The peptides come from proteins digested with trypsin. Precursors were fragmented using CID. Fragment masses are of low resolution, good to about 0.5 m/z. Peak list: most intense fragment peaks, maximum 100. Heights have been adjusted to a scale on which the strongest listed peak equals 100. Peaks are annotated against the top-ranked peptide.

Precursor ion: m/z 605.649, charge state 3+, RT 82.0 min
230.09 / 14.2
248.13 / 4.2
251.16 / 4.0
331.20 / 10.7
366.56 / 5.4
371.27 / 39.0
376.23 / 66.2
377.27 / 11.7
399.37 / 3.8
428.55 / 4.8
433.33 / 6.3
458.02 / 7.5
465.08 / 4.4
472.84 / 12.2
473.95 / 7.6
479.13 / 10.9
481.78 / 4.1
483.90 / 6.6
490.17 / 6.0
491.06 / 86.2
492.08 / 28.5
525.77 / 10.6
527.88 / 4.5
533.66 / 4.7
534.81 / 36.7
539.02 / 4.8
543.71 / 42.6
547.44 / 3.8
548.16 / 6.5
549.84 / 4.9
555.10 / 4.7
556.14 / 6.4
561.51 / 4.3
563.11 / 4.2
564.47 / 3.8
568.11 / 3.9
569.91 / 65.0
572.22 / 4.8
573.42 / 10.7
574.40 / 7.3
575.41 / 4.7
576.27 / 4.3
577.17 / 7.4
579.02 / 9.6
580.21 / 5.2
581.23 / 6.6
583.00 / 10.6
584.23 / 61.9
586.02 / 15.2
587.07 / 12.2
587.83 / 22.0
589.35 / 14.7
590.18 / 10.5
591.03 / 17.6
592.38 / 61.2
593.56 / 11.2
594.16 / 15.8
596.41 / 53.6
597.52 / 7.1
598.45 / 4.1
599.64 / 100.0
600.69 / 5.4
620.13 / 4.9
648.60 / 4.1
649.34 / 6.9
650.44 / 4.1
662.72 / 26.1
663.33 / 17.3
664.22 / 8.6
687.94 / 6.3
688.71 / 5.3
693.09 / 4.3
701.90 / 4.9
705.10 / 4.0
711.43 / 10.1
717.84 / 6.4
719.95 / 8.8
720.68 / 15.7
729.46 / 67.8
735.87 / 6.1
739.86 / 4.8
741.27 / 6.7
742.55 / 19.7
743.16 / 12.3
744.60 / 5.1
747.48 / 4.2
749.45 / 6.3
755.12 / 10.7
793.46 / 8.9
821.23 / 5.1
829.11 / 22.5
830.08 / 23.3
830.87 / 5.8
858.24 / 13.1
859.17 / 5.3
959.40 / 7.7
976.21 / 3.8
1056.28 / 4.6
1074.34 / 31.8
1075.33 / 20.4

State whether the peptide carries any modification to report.
Yes, it bears a TMT 6/10/11-plex tag on the N-terminus and a TMT 6/10/11-plex tag on K11.

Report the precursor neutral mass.
Neutral mass: 1813.925 Da; formula: (m/z − 1.00728) × 3.

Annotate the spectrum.
- y1 +K[+229.1629], 376.23
- y2 +D, 491.06
- y4 +HI, 741.27
- y4++, 371.27
- y6++ +TD, 479.13
- y7++ +E, 543.71
- y10++ +PWD, 743.16
- b1 +[+229.1629]-T, 331.20
- b4 +PWD, 729.46
- b5 +E, 858.24
- b6 +T, 959.40
- b7 +D, 1074.34
- b9++ +HI, 662.72
- b10++ +D, 720.68
- b10-H2O++ or b4-H2O, 711.43
- prec-H2O+++, 599.64
- y1 M+1, 377.27
- y2 M+1, 492.08
- b5 M+1, 859.17
- b7 M+1, 1075.33

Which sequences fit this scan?
[+229.1629]-TPWDETDHIDK[+229.1629] (confidence 99%)

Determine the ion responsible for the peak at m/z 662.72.
The ion observed at m/z 662.72 is b9++. It represents the first 9 residues (TPWDETDHI), charge 2+.

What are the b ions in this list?
b1, b4, b5, b6, b7, b9 and b10.

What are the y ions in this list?
y1, y2, y4, y6, y7 and y10.